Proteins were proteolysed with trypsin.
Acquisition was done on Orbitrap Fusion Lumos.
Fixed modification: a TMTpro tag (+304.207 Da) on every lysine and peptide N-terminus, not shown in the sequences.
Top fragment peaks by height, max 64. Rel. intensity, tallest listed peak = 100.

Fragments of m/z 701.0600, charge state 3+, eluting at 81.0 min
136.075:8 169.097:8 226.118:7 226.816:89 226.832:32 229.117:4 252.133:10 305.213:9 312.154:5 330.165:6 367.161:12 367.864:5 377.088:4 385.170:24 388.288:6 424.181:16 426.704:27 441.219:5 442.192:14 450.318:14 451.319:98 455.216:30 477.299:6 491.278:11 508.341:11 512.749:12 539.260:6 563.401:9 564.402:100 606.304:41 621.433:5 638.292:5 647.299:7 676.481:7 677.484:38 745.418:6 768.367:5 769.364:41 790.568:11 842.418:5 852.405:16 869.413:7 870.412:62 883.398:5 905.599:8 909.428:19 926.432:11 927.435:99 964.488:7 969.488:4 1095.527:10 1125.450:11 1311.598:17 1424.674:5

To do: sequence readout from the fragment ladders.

The neutral mass is 2100.158 Da for the 3+ precursor at m/z 701.0600.

y series, reading in from the C-terminus, initial value water plus a proton (19.018):
y1 451.319: +432.301 = K(+304.21)
y2 564.402: +113.083 = L/I
y3 677.484: +113.082 = L/I
y4 790.568: +113.084 = L/I
y5 905.599: +115.031 = D
From the last y ion to the whole peptide (MH+): 1195.57 = a stretch of undetermined residues

The b series goes from the N-terminus, and its starting value is a proton (1.007):
b 491.278: +490.271 = possibly W, or A + D, or E + G, after taking off the terminal +304.21 (order not shown)
b 606.304: +115.026 = D
b 769.364: +163.060 = Y
b 870.412: +101.048 = T
b 927.435: +57.023 = G
b 1095.527: +168.092 = possibly A + P (order not shown)
b 1311.598: +216.071 = possibly D + T, or E + S (order not shown)
b 1424.674: +113.076 = L/I
MH+ - H2O - last b ion: 658.48 = a stretch of undetermined residues

Given the precursor mass, the b ion at 1095.527 and the y ion at 905.599 break bonds that are 101.05 apart: T

These steps get as far as [490.271]DYTG[168.092]TDLLLK, leaving the gaps open. Mass does not tell L from I, so L stands for either.

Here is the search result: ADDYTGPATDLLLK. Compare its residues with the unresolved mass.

Gap 490.271 -> (+304.21)-AD (490.271)
Gap 168.092 -> PA (168.090)
Whole peptide: calculated 2100.160 Da, measured 2100.158.

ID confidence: near certain
Interpreted peaks: y2 564.402, b6 927.435, y1 451.319, b5 870.412, b4 769.364, b3 606.304, y3 677.484, internal PATD 385.170, b6-18 909.428, b10 1311.598, b5-18 852.405, y4 790.568, b2 491.278, b8 1095.527, tag ion 305.213, y5 905.599, internal PA 169.097, imm. Y 136.075, internal GPA 226.118, internal TDL 330.165, a5 842.418, b11 1424.674, internal TDL-18 312.154, internal DL 229.117